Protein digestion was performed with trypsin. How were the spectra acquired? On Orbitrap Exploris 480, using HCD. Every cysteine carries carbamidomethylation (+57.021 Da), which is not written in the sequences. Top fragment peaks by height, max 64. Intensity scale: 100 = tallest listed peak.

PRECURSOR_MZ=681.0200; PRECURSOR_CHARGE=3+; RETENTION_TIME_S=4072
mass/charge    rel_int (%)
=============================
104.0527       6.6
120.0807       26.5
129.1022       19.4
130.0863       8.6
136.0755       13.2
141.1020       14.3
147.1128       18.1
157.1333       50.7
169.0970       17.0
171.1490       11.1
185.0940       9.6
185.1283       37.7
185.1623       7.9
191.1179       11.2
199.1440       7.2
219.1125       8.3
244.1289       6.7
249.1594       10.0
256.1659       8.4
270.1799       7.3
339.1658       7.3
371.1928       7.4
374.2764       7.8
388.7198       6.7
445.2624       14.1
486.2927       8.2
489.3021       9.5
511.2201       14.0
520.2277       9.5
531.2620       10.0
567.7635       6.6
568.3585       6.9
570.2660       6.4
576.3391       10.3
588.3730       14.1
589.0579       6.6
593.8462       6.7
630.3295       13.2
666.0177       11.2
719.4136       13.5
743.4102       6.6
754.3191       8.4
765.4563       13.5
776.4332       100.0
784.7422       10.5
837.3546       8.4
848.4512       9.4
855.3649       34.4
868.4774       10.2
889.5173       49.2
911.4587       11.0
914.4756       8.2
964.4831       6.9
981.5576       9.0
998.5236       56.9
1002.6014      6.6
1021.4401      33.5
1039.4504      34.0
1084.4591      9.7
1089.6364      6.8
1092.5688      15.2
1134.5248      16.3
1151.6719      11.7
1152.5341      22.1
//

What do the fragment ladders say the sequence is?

A precursor at m/z 681.0200 with charge 3+ means a neutral mass of 2040.038 Da.

y fragments, read from the C-terminus, starting with one water and one proton (19.018):
y1 147.1128: +128.0950 = K
y3 374.2764: +227.1636 = possibly K + V
y4 489.3021: +115.0257 = D
y5 588.3730: +99.0709 = V
y6 719.4136: +131.0406 = M
y7 776.4332: +57.0196 = G
y8 889.5173: +113.0841 = L/I
y9 1002.6014: +113.0841 = L/I
y10 1089.6364: +87.0350 = S
From the final y ion to the whole peptide (MH+): 951.41 = a gap, not read here

The b-ion series, read from the N-terminus, with a start of 1.007 (one proton):
b2 199.1440: +198.1367 = a mass that would fit V + V
b(n) 754.3191: +555.1751 = a gap, not read here
b(n) 855.3649: +101.0458 = T
b(n) 1039.4504: +184.0855 = possibly P + S
b(n) 1152.5341: +113.0837 = L/I

Across the two ladders, b 855.3649 to the complement of y 1089.6364: 97.05 = P

That gives <198.1367><555.1751>TPSLLGMVD<227.1636>K; these steps do not settle the rest. Read L as L or I.

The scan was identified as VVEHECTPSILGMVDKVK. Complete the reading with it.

VV weighs 198.137, for the gap of 198.1367.
EHEC[Carbamidomethyl] weighs 555.175, for the gap of 555.1751.
KV weighs 227.163, for the gap of 227.1636.
Peptide mass: 2040.038 Da (calculated).

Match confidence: confident, 99%
Ion assignments:
y7: 776.4332
y8: 889.5173
b7: 855.3649
b9: 1039.4504
b9-H2O: 1021.4401
b10: 1152.5341
y1-H2O: 129.1022
y1: 147.1128
b10-H2O: 1134.5248
y5: 588.3730
y8²⁺: 445.2624
b9-H2O²⁺: 511.2201
y6: 719.4136
a2: 171.1490
internal-PS: 185.0940
y4: 489.3021
b9²⁺: 520.2277
y1-NH3: 130.0863
b7-H2O: 837.3546
b6: 754.3191
y3: 374.2764
b2: 199.1440
y10: 1089.6364
y7²⁺: 388.7198
y11²⁺: 593.8462
internal-DK: 244.1289
Imm-M: 104.0527
y9: 1002.6014
b10-H2O²⁺: 567.7635